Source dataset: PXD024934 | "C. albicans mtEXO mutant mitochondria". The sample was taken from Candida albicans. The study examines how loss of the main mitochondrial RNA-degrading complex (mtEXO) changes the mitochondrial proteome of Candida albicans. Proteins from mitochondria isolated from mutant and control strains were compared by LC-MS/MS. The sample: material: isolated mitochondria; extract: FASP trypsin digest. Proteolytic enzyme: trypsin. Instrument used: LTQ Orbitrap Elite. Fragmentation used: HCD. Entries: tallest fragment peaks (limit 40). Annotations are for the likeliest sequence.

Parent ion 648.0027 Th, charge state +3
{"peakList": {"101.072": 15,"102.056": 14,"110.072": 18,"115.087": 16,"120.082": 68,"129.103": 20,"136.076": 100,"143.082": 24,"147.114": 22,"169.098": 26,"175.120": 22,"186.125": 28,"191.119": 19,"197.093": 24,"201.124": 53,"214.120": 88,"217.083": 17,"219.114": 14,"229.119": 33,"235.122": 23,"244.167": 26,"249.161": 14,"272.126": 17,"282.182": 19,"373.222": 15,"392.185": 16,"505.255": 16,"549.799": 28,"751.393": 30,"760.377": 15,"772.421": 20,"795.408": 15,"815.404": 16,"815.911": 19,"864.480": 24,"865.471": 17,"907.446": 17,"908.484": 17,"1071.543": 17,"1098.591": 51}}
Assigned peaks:
175.120  y1 +R
505.255  y4 +WSG
751.393  y6 +FV
864.480  y7 +L
1098.591  y9 +PH
549.799  y9^2
815.404  y14^2
214.120  b2 +VN
197.093  b2-NH3
186.125  a2
102.056  imm E
110.072  imm H
120.082  imm F
815.911  y14^2 M+1
Ranking:
#1 VNVSESDLPHLFVWSGR - high, 90%
Modifications: none | Chemical formula: C88H132N24O26 | Monoisotopic mass: 1940.9745 Da | Mass error: +6.1 ppm | Matched intensity: 42% | Cleavages seen: 7 of 16 | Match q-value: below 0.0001 | Source protein: ubiquitinyl hydrolase 1 (CAALFM_C210050WA, A0A1D8PIM4) | Residues the ladder does not order: V1-N2, S4-L8, P9-H10, F12-V13, W14-G16